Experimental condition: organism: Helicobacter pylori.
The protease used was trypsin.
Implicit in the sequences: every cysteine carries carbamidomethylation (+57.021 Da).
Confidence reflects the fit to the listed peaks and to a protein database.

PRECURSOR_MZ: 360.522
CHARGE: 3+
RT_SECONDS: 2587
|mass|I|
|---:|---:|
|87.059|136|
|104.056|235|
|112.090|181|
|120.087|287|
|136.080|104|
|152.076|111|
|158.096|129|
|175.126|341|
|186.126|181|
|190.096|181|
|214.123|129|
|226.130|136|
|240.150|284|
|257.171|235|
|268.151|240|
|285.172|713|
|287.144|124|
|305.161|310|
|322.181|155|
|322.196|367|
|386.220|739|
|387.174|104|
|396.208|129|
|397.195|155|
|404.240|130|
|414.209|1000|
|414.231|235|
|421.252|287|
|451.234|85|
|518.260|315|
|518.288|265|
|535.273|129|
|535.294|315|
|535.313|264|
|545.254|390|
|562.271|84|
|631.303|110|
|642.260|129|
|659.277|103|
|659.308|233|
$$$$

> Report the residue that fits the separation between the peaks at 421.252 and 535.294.
Measured gap 114.042 versus residue mass 114.043: a match to asparagine (N).

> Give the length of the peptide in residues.
Number of residues: 8.

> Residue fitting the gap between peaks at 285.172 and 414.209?
Measured gap 129.037 versus residue mass 129.043: a match to glutamate (E).

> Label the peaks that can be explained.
{"421.252": "y3+", "535.294": "y4+", "268.151": "y4++", "285.172": "b2+", "414.209": "b3+", "545.254": "b4+", "305.161": "y2-NH3+", "642.260": "b5-NH3+", "257.171": "a2+", "386.220": "a3+"}

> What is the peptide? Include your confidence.
RQEMNVFR (0.90)

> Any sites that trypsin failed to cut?
n = 1; after R1.

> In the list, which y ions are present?
y3 and y4.